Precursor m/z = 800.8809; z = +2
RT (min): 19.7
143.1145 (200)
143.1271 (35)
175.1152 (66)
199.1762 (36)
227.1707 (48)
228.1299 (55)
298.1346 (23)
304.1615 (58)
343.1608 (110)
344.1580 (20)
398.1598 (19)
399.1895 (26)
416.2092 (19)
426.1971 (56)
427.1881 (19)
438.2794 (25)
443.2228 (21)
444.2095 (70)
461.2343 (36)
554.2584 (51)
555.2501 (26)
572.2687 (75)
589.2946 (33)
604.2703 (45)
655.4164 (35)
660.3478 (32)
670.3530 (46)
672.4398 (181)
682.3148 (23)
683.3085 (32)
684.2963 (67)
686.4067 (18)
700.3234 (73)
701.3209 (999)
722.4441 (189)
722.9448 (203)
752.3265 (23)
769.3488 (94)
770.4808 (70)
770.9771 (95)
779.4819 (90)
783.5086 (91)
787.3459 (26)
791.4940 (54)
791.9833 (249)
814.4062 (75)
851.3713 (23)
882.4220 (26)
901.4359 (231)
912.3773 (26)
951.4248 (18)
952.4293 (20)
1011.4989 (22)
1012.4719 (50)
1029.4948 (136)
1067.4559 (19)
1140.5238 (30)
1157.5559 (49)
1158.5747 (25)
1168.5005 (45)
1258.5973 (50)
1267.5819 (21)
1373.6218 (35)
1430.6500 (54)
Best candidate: (cam)-LGDTQQSIPGNEER
Reliability: good, 85%
Next best: something unlisted, speculative, 15%
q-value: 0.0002 | Source protein: E3 ubiquitin-protein ligase TRIM21 (TRIM21, P19474) | Position in protein: 311-324 | Species: Homo sapiens | Precursor neutral mass: 1599.747 Da | Order not fixed by the main ion series: G10-E12, E13-R14
Assignments: {"y2": 304.1615, "y5": 604.2703, "y6": 701.3209, "y7": 814.4062, "y8": 901.4359, "y9": 1029.4948, "y10": 1157.5559, "y11": 1258.5973, "y12": 1373.6218, "y13": 1430.6500, "b2": 228.1299, "b3": 343.1608, "b4": 444.2095, "b5": 572.2687, "b6": 700.3234, "b7": 787.3459, "y6-NH3": 684.2963, "y7-NH3++": 399.1895, "y9-H2O": 1011.4989, "y9-NH3": 1012.4719, "y10-NH3": 1140.5238, "b4-H2O": 426.1971, "b5-H2O": 554.2584, "b6-H2O": 682.3148, "b6-NH3": 683.3085, "b7-H2O": 769.3488, "b8-H2O": 882.4220, "QQS internal": 344.1580}

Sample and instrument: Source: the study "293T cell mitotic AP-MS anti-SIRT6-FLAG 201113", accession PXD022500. The sample derives from Homo sapiens. The sample: strain: HEK293T; material: cells; treatment: paclitaxel (mitotic arrest); time: mitosis; medium: DMEM with 10% fetal bovine serum; extract: anti-FLAG immunoprecipitation, in-gel digest. Digestion: trypsin. The instrument in this experiment was Q Exactive HF; ions were fragmented by HCD.